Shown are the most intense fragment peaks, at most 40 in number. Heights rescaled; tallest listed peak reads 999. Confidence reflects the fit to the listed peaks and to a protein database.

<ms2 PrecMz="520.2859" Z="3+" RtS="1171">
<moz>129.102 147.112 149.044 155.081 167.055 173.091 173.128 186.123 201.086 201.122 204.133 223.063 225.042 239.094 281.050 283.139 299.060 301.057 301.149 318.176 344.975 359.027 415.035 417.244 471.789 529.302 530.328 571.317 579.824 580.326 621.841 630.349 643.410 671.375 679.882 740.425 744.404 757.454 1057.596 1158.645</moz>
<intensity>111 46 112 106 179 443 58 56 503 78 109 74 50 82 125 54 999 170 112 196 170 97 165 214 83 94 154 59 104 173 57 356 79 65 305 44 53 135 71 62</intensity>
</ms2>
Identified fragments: y1 +K at 147.112, y2 +G at 204.133, y3 +N at 318.176, y4 +V at 417.244, y5 +I at 530.328, y6 +L at 643.410, y7 +N at 757.454, y9^2 +GK at 471.789, y10 +D at 1057.596, y10^2 at 529.302, y11 +T at 1158.645, y11^2 at 579.824, y12^2 +T at 630.349, y13^2 +V at 679.882, y14^2 +E at 744.404, b2 +AE at 201.086, y1-H2O at 129.102, y2-H2O at 186.123, y3-NH3 at 301.149, y7-NH3 at 740.425, y11-NH3^2 at 571.317, y12-NH3^2 at 621.841, y13-NH3^2 at 671.375, a2 at 173.091, internal VT-CO at 173.128, internal VT at 201.122
Candidates:
#1 AEVTTDGKNLIVNGK | 99%
Chemical formula: C66H115N19O24 | Theoretical neutral mass: 1557.8362 Da | Mass error: -0.2 ppm | Explained intensity: 59% | Bonds covered: 13 of 14 | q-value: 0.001 | Measured neutral mass: 1557.836 Da | Stretches of unproven order: G7-K8

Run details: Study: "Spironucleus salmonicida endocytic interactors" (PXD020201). Sample organism: Spironucleus salmonicida. Sample conditions: extract: native anti-HA co-immunoprecipitation eluate. The sample was digested using trypsin. Analysis was carried out on Orbitrap Fusion Lumos.